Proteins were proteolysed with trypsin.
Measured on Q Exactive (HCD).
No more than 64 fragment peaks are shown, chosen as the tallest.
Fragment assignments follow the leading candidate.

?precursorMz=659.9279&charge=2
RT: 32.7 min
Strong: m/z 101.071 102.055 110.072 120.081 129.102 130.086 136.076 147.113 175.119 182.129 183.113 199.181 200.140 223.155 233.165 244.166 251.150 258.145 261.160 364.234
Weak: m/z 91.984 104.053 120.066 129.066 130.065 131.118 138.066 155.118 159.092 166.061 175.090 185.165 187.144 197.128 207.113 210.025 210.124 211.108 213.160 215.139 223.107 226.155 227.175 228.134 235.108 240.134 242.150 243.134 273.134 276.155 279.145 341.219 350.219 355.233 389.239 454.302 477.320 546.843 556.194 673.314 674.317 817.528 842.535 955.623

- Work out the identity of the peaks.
  147.113	y1
276.155	y2
389.239	y3
842.535	y7
955.623	y8
546.843	y9^2+
227.175	b2
364.234	b3
477.320	b4
817.528	b7
129.102	y1-H2O
130.086	y1-NH3
258.145	y2-H2O
199.181	a2
341.219	internal VIQ
350.219	internal HIV
355.233	internal IQL
454.302	internal IVIQ
101.071	Q immonium
102.055	E immonium
110.072	H immonium

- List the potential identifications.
  IIHIVIQLIEK
Conf.: 99%

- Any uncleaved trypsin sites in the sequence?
  It has none.